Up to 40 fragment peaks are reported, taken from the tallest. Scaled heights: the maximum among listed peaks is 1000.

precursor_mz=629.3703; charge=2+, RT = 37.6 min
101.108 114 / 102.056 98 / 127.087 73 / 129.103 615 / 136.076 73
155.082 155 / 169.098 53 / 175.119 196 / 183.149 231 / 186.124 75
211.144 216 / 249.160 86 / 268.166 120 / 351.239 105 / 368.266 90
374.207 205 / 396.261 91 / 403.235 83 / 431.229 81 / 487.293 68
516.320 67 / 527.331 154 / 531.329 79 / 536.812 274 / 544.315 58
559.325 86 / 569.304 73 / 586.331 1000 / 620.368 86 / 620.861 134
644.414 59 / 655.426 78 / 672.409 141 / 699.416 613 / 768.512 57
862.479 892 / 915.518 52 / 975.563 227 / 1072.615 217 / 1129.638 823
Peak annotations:
- y1, 175.119
- y5, 586.331
- y6, 699.416
- y7, 862.479
- y8, 975.563
- y9, 1072.615
- y9^2, 536.812
- y10, 1129.638
- b2, 186.124
- b4, 396.261
- b5, 559.325
- b6, 672.409
- y5-17, 569.304
- b2-17, 169.098
- a1, 101.108
- a4, 368.266
- a5, 531.329
- a6, 644.414
- prec-18^2, 620.368
- prec-17^2, 620.861
- internal-GP-28, 127.087
- internal-GP, 155.082
- internal-PL-28, 183.149
- internal-PL, 211.144
- internal-GPL, 268.166
- internal-PLY, 374.207
- internal-GPLY, 431.229
- internal-PLYL, 487.293
- imm Y, 136.076
Proposed peptides: {"KGPLYLPNLSR": "99%"}
Mods: none
Elemental formula: C58H96N16O15
Calculated mass: 1256.7241 Da
Precursor error: +1.5 ppm
Share of listed intensity explained: 82%
Cleavages seen: 7 of 10
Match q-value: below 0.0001
Protein: Phosphopentomutase (deoB, Q7N931)
Protein positions: 48-58
Taxon: Photorhabdus laumondii
Order taken from the database: P7-S10

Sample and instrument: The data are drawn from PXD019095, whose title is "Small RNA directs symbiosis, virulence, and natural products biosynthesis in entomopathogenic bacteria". The sample under study is from Photorhabdus laumondii. The peptides come from proteins digested with trypsin. Which instrument? Q Exactive.